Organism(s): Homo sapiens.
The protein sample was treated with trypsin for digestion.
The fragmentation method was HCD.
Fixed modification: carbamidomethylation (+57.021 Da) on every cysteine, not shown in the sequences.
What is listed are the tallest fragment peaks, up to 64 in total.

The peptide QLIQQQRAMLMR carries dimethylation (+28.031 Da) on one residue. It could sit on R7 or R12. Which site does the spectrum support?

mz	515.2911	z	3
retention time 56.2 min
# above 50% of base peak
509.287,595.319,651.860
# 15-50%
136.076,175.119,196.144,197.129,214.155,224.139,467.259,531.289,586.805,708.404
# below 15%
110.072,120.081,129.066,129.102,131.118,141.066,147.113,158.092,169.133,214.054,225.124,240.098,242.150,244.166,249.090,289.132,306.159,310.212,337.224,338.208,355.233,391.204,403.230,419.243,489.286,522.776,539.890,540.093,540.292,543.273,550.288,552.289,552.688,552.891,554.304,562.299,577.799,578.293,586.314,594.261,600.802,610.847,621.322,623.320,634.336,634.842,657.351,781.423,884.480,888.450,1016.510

Modification at R7 explains y1 at 175.119, y3 at 419.243 and y5 at 621.322; modification at R12 does not. The modification lies on R7, hence QLIQQQR(+28.03)AMLMR.

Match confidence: 90%
Peaks accounted for: 175.119 -> y1, 306.159 -> y2, 419.243 -> y3, 550.288 -> y4, 621.322 -> y5, 403.230 -> y6^2, 467.259 -> y7^2, 531.289 -> y8^2, 595.319 -> y9^2, 651.860 -> y10^2, 708.404 -> y11^2, 242.150 -> b2, 355.233 -> b3, 158.092 -> y1-NH3, 289.132 -> y2-NH3, 522.776 -> y8-NH3^2, 586.805 -> y9-NH3^2, 224.139 -> b2-H2O, 225.124 -> b2-NH3, 337.224 -> b3-H2O, 338.208 -> b3-NH3, 554.304 -> b9-H2O^2, 610.847 -> b10-H2O^2, 214.155 -> a2, 509.287 -> parent-H2O^3